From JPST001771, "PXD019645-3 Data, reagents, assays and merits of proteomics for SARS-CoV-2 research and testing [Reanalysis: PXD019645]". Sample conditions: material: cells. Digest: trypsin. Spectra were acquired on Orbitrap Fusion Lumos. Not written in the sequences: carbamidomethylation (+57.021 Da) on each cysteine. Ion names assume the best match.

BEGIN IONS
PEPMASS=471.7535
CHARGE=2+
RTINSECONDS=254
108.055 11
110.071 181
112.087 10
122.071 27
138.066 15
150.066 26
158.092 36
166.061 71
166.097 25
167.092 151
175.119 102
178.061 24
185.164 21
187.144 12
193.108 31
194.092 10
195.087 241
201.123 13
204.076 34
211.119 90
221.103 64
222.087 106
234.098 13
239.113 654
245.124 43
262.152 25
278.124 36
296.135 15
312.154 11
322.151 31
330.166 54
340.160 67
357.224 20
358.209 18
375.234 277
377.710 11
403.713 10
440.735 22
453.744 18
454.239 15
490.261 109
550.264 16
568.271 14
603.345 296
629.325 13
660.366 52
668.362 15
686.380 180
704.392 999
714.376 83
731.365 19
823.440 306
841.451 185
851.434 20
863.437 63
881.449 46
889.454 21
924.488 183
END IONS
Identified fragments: 704.392 -> y6 | 239.113 -> b2 | 823.440 -> y7-H2O | 603.345 -> y5 | 375.234 -> y3 | 841.451 -> y7 | 110.071 -> H immonium | 686.380 -> y6-H2O | 490.261 -> y4 | 175.119 -> y1 | 211.119 -> a2 | 340.160 -> b3 | 221.103 -> b2-H2O | 330.166 -> internal TID | 245.124 -> y2-NH3 | 158.092 -> y1-NH3 | 322.151 -> b3-H2O | 262.152 -> y2 | 357.224 -> y3-H2O | 358.209 -> y3-NH3 | 550.264 -> b5-H2O | 568.271 -> b5 | 201.123 -> internal IS | 312.154 -> internal TID-H2O | 112.087 -> R-NH3 immonium
Peptide candidates: {"THTIDISR": "75%"}